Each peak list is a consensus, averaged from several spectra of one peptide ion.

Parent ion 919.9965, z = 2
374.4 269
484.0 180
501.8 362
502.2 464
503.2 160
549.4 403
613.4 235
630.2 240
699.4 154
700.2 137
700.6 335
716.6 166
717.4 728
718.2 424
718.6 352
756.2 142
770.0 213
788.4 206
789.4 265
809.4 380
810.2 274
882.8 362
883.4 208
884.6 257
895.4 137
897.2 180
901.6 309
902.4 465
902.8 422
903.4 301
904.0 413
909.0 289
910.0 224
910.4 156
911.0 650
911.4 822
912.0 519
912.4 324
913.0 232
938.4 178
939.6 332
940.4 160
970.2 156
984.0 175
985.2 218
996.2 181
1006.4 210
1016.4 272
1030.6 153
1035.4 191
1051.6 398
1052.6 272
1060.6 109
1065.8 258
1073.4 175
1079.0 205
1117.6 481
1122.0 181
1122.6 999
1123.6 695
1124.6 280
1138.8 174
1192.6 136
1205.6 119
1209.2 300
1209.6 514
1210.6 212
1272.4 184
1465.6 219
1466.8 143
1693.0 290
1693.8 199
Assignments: 1122.6 b10, 911.4 precursor-H2O²⁺, 717.4 y6, 1123.6 b10 iso1, 1209.6 b11, 502.2 y4, 549.4 b5-H2O, 1051.6 b9, 809.4 b7, 901.6 y8, 1693.0 b15, 1052.6 b9 iso1, 374.4 y3, 630.2 y5, 1465.6 b13, 1210.6 b11 iso1, 883.4 y8-H2O, 788.4 y7, 1693.8 b15 iso1, 1272.4 y11, 938.4 b8, 503.2 y4 iso1, 699.4 y6-H2O, 1030.6 y9, 1192.6 b11-NH3
Peptide: Q(pyro)IQTLEIELASQQNLK, 99%
PTMs: cyclisation to pyroglutamate on Q1
Chemical formula: C80H135N21O28
Intensity explained: 42%
Bonds covered: 9 of 15
Residues the ladder does not order: Q1-L5, E6-I7, N14-L15

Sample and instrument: Organism(s): Danio rerio. MS/MS fragmentation: CID. Fragment tolerance: 0.5 m/z.